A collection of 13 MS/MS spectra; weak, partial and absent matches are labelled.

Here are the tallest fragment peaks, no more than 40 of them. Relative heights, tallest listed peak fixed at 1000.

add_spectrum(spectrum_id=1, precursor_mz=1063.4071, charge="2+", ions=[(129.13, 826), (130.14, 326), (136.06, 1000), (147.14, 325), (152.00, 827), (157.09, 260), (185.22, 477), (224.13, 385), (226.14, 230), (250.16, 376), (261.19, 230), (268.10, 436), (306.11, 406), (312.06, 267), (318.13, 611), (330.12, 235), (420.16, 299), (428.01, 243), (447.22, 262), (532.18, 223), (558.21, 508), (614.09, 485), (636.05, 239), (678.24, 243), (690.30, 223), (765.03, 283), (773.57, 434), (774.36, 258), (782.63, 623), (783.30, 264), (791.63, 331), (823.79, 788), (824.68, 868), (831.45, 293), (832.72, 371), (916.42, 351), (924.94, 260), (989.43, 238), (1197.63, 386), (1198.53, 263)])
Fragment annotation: no assignments
Sequence: no confident match
Neutral mass: 2124.800 Da

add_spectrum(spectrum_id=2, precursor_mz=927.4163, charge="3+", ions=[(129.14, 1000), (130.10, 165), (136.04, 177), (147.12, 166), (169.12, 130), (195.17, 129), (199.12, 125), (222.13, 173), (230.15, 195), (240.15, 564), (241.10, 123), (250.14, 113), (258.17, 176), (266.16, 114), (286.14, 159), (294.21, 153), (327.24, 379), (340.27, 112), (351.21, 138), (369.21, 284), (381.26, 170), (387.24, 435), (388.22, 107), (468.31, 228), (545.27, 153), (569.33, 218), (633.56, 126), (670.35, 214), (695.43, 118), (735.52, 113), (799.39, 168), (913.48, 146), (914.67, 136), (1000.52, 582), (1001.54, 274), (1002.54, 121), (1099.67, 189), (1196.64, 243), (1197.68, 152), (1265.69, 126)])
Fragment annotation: 147.12 [y1] | 294.21 [y2] | 381.26 [y3] | 468.31 [y4] | 569.33 [y5] | 670.35 [y6] | 799.39 [y7] | 913.48 [y8] | 1000.52 [y9] | 1099.67 [y10] | 1196.64 [y11] | 258.17 [b2] | 387.24 [b3] | 129.14 [y1-H2O] | 1265.69 [y12-H3PO4] | 633.56 [y12-H3PO4++] | 240.15 [b2-H2O] | 369.21 [b3-H2O] | 695.43 [b6-H2O] | 230.15 [a2] | 388.22 [b3 isotope] | 1001.54 [y9 isotope]
Sequence: EKEPTKPLES[Phospho]PTS[Phospho]PVSNETTSSFK (prob. 75%); else EKEPTKPLESPT[Phospho]S[Phospho]PVSNETTSSFK (prob. 5%); else EKEPTKPLES[Phospho]PT[Phospho]SPVSNETTSSFK (prob. 5%); else EKEPT[Phospho]KPLESPTS[Phospho]PVSNETTSSFK (prob. 5%)
Localization is not certain.
Neutral mass: 2779.227 Da

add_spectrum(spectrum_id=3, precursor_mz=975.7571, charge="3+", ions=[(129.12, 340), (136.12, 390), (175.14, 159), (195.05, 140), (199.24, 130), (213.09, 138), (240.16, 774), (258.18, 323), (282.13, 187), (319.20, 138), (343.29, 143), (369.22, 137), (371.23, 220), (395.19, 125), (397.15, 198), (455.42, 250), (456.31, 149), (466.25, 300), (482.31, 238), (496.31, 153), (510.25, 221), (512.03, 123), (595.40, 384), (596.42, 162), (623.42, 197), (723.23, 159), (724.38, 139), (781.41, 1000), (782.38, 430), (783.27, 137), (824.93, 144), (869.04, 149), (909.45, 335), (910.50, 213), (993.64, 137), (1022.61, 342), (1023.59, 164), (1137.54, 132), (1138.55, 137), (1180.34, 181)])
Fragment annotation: no assignments
Sequence: not identified
Neutral mass: 2924.249 Da

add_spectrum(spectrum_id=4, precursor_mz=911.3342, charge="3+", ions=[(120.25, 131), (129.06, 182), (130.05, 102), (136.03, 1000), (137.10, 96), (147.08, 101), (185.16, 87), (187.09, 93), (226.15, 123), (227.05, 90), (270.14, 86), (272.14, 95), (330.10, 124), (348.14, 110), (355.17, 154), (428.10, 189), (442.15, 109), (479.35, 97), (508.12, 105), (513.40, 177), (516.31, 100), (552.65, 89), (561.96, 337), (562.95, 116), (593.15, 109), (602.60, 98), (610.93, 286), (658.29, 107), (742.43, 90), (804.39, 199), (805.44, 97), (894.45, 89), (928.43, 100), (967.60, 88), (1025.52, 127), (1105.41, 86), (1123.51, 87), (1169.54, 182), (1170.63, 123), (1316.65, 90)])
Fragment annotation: no assignments
Sequence: none found
Neutral mass: 2730.981 Da

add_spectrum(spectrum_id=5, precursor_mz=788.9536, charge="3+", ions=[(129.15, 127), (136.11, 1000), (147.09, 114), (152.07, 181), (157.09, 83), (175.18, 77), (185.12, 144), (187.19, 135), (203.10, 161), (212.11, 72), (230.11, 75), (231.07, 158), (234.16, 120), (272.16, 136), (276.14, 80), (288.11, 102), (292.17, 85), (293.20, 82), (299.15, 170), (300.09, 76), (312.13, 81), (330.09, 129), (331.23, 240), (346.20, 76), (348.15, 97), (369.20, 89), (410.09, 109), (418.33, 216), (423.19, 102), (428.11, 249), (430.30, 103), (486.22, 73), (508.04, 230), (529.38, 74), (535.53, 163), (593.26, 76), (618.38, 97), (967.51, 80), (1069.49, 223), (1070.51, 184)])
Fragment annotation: no assignments
Sequence: unknown
Neutral mass: 2363.839 Da

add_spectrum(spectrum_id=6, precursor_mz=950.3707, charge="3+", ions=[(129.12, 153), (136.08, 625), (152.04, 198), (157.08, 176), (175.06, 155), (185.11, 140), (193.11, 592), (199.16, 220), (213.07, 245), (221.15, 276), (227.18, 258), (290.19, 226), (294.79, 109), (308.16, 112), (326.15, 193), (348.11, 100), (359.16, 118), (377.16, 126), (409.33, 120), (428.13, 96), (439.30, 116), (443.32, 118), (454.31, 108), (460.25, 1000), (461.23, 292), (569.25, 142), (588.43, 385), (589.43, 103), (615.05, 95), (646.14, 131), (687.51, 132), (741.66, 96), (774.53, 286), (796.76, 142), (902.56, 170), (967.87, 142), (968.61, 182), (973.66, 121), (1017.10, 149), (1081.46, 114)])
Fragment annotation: 175.06 [y1] | 460.25 [y4] | 588.43 [y5] | 294.79 [y5++] | 687.51 [y6] | 774.53 [y7] | 902.56 [y8] | 973.66 [y9] | 221.15 [b2] | 308.16 [b3] | 157.08 [y1-H2O] | 615.05 [y12-H3PO4++] | 290.19 [b3-H2O] | 377.16 [b4-H3PO4] | 193.11 [a2] | 443.32 [y4-NH3 or y12+++] | 136.08 [imm(Y)] | 461.23 [y4 isotope] | 589.43 [y5 isotope]
Sequence: GYSS[Phospho]PEPDIQDSS[Phospho]GS[Phospho]EAQSVKPSTR (prob. 30%); else GYSS[Phospho]PEPDIQDS[Phospho]SGS[Phospho]EAQSVKPSTR (prob. 30%); else GYSS[Phospho]PEPDIQDS[Phospho]S[Phospho]GSEAQSVKPSTR (prob. 25%)
Localization is not certain.
Neutral mass: 2848.090 Da

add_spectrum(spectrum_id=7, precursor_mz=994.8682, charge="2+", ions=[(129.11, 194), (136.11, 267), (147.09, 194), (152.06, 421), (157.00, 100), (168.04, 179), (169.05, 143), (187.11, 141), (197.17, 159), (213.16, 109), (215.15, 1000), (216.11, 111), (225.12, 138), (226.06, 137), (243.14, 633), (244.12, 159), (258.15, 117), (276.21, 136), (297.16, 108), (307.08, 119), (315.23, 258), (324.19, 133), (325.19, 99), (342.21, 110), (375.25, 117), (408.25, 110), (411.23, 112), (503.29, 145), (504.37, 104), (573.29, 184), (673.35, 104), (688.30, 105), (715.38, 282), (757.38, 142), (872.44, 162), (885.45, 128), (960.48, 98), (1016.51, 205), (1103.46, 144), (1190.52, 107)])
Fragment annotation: 147.09 [y1] | 276.21 [y2] | 375.25 [y3] | 243.14 [b2] | 342.21 [b3] | 129.11 [y1-H2O] | 258.15 [y2-H2O] | 573.29 [y5-H3PO4] | 688.30 [y6-H3PO4] | 225.12 [b2-H2O] | 324.19 [b3-H2O] | 411.23 [b4-H2O] | 215.15 [a2]
Sequence: ELVSS[Phospho]SSSGSDSDS[Phospho]EVEK (prob. 20%); else ELVS[Phospho]SSSSGSDSDS[Phospho]EVEK (prob. 10%); else ELVSS[Phospho]SSSGSDS[Phospho]DSEVEK (prob. 5%); else ELVSSSSSGS[Phospho]DSDS[Phospho]EVEK (prob. 5%)
Localization is not certain.
Neutral mass: 1987.722 Da

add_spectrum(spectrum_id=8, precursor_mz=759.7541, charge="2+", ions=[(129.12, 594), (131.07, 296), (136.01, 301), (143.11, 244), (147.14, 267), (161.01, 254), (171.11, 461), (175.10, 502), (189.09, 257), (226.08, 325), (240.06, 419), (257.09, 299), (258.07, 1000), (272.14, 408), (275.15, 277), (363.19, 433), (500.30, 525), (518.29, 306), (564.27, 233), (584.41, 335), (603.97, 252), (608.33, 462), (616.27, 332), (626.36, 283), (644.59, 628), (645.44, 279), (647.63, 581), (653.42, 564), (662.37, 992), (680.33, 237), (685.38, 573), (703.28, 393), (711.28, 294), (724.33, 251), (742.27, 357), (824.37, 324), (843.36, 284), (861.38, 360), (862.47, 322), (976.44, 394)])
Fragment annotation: no assignments
Sequence: unidentified
Neutral mass: 1517.494 Da

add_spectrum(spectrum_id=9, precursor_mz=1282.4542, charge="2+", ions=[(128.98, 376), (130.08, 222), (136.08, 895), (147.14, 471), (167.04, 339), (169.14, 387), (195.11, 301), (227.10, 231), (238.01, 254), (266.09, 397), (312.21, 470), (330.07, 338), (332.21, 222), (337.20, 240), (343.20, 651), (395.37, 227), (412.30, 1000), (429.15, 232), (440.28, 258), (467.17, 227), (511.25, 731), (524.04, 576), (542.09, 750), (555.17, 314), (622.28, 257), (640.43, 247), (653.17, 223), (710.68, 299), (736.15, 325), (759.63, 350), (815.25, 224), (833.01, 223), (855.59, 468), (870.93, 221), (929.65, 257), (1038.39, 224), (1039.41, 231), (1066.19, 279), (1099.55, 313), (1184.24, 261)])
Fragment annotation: no assignments
Sequence: unassigned
Neutral mass: 2562.894 Da

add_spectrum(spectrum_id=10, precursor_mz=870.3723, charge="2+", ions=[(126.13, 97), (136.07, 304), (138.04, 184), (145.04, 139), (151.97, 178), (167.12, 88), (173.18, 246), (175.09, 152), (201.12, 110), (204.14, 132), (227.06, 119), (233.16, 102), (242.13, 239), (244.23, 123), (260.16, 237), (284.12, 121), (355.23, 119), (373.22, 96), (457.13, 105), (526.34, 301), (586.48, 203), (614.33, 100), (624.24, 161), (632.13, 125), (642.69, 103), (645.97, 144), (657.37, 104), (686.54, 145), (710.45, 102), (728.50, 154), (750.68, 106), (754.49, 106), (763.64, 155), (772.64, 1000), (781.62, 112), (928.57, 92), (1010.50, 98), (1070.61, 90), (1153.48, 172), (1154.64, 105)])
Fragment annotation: 175.09 [y1] | 173.18 [b2] | 260.16 [b3] | 373.22 [b4] | 632.13 [b7] | 244.23 [y2-H3PO4] | 624.24 [y5-H2O] | 1010.50 [y9-H3PO4] | 242.13 [b3-H2O] | 355.23 [b4-H2O] | 614.33 [b7-H2O] | 145.04 [a2] | 772.64 [y7-H3PO4 or b9-H3PO4]
Sequence: TASLTSAAS[Phospho]IDGSRS[Phospho]R (prob. 35%); else TASLTSAASIDGS[Phospho]RS[Phospho]R (prob. 35%); else TASLTS[Phospho]AASIDGSRS[Phospho]R (prob. 10%); else TASLTSAAS[Phospho]IDGS[Phospho]RSR (prob. 5%)
Localization is not certain.
Neutral mass: 1738.730 Da

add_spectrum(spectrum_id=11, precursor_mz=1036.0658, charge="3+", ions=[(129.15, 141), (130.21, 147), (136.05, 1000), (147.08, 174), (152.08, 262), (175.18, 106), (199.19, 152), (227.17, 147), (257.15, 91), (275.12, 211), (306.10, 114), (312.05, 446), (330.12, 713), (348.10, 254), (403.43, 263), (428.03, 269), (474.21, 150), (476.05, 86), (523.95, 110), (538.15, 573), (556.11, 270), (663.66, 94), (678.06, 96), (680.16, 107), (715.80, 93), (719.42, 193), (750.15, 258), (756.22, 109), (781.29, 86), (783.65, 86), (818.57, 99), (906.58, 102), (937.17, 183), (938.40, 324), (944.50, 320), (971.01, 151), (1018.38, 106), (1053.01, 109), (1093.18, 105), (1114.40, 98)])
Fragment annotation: no assignments
Sequence: no peptide assigned
Neutral mass: 3105.176 Da

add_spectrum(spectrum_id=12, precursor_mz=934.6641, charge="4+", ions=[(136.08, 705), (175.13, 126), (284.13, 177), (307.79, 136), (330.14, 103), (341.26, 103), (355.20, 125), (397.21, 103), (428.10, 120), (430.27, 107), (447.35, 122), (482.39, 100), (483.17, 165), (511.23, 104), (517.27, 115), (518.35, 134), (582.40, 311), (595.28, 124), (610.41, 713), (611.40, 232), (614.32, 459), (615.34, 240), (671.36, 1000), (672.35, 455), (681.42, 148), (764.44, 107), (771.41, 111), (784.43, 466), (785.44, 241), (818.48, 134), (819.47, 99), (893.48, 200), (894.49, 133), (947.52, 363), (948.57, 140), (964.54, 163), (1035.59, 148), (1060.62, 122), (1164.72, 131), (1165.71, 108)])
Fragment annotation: 175.13 [y1] | 430.27 [y4] | 517.27 [y5] | 614.32 [y6] | 307.79 [y6++] | 671.36 [y7] | 784.43 [y8] | 947.52 [y9] | 1060.62 [y10] | 595.28 [y11++] | 511.23 [b5] | 610.41 [b6] | 764.44 [b8] | 893.48 [b9] | 447.35 [b9++] | 964.54 [b10] | 1035.59 [b11] | 518.35 [b11++] | 1164.72 [b12] | 355.20 [y3-H2O] | 582.40 [a6] | 136.08 [imm(Y)] | 611.40 [b6 isotope] | 615.34 [y6 isotope] | 672.35 [y7 isotope] | 785.44 [y8 isotope] | 894.49 [b9 isotope] | 948.57 [y9 isotope] | 1165.71 [b12 isotope]
Sequence: RPGTVVPGEAAETDS[Phospho]ELSASSS[Phospho]EEELYLGPSGPTR (prob. 10%); else RPGTVVPGEAAETDS[Phospho]ELSASS[Phospho]SEEELYLGPSGPTR (prob. 10%); else RPGTVVPGEAAETDS[Phospho]ELSAS[Phospho]SSEEELYLGPSGPTR (prob. 10%); else RPGTVVPGEAAETDS[Phospho]ELS[Phospho]ASSSEEELYLGPSGPTR (prob. 5%)
Localization is not certain.
Neutral mass: 3734.627 Da

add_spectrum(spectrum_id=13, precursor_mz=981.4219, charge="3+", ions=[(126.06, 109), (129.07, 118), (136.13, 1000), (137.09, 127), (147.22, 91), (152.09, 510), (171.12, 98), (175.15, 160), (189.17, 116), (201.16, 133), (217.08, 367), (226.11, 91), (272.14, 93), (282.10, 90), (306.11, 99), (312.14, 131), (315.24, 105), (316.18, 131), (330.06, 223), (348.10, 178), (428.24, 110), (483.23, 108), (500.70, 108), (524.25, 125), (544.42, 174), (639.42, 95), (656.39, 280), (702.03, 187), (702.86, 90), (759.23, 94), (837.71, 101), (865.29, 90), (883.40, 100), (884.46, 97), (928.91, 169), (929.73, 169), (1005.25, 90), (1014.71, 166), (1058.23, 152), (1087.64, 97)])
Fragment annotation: no assignments
Sequence: unknown
Neutral mass: 2941.244 Da

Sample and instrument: The specimen is from Mus musculus. The peptides were measured on Orbitrap Fusion Lumos. MS2 resolution: low (0.5 m/z tolerance).